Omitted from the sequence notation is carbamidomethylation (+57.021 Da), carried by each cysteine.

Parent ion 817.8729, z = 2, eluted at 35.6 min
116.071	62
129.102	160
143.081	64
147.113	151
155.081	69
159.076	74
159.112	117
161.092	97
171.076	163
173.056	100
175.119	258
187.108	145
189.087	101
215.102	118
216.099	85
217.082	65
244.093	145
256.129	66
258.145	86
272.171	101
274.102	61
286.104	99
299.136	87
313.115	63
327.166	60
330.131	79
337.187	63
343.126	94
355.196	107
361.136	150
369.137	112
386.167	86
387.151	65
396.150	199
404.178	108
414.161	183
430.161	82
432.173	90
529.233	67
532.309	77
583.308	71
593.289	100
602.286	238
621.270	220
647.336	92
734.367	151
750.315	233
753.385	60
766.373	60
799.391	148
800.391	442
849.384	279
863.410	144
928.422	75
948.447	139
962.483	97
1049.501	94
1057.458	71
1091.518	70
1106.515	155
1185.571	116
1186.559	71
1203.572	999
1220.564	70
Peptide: STN(deam)GAPGTVVESEEEK, probability 98%
PTMs: deamidation on N3
Formula: C66H107N17O31
Calculated monoisotopic mass: 1633.7319 Da
Precursor error: -0.4 ppm
Share of listed intensity explained: 59%
Bonds covered: 10 of 15
Protein: Zinc finger protein 385B (ZNF385B, Q569K4)
Location: 265-280
Observed mass: 1633.731 Da
Order taken from the database: S1-T2, N3-G4, S12-E15
Ion assignments: 1203.57: y_11, 849.38: y_7, 602.29: y_11(2+), 750.32: y_6, 621.27: y_5, 414.16: b_5-H2O, 171.08: b_2-H2O, 129.10: y_1-H2O, 1106.52: y_10, 147.11: y_1, 361.14: b_4, 244.09: internal N(deam)GA, 948.45: y_8, 1185.57: y_11-H2O, 404.18: a_5, 355.20: internal PGTV, 189.09: b_2, 173.06: internal N(deam)G, 593.29: y_11-H2O(2+), 286.10: b_3-H2O, 161.09: a_2, 343.13: b_4-H2O, 1049.50: y_9, 432.17: b_5, 258.15: y_2-H2O, 159.08: internal GT, 583.31: internal PGTVVE, 1186.56: y_11-NH3, 155.08: internal PG, 256.13: internal PGT, 217.08: internal TN(deam), 274.10: internal TN(deam)G, 327.17: internal APGT

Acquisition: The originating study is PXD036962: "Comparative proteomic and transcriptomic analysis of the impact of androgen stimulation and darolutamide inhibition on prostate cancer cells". Organism(s): Homo sapiens. VCaP cells lysed in 5% SDS, trypsin digestion (S-trap), high-pH reverse phase fractionation into 6 fractions, 2 h nanoLC-MS/MS on Q Exactive Plus, label-free quantification with MaxQuant. Sample conditions: strain: VCaP; material: prostate cancer cell line. The peptides result from digestion with trypsin. Mass spectrometer: Q Exactive Plus. Fragmentation method: HCD.